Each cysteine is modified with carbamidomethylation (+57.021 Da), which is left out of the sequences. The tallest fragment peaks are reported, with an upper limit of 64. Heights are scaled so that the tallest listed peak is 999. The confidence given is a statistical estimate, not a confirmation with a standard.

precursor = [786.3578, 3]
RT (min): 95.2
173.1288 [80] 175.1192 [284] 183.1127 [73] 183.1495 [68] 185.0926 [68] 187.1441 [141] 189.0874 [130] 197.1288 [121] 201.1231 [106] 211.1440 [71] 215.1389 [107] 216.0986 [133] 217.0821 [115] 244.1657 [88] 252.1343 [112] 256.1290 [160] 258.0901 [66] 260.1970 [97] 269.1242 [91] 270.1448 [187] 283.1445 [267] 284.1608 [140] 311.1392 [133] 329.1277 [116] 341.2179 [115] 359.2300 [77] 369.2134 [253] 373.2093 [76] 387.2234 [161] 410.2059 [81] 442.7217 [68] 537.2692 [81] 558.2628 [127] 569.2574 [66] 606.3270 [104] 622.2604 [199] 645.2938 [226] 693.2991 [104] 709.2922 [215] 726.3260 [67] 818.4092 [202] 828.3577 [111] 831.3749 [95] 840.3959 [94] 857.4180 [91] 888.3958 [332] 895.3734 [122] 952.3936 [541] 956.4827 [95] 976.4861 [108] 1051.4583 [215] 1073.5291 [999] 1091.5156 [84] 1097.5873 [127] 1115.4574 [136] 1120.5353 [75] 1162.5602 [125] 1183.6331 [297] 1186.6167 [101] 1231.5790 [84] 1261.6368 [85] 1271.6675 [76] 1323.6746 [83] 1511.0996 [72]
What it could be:
  LTNSPCALVASQYGWSGNM[Oxidation]ER 90%
PTMs: oxidation on M19; Chemical formula: C99H153N29O34S2; Precursor error: -2.6 ppm; Cleavages seen: 9 of 20; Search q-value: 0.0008
Fragment annotation:
175.1192	y1
187.1441	a2
197.1288	b2-H2O
215.1389	b2
329.1277	internal-PCA
558.2628	y5-CH4SO
622.2604	y5
645.2938	y6-CH4SO
709.2922	y6
726.3260	b7-H2O
831.3749	y7-CH4SO
840.3959	b8-NH3
857.4180	b8
888.3958	y8-CH4SO
895.3734	y7
952.3936	y8
956.4827	b9
1051.4583	y9-CH4SO
1115.4574	y9

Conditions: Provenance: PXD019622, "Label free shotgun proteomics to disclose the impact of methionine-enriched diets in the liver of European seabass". The sample derives from Dicentrarchus labrax. Sample conditions: material: liver; time: 85 days of feeding. Protease: trypsin. The instrument used was Q Exactive.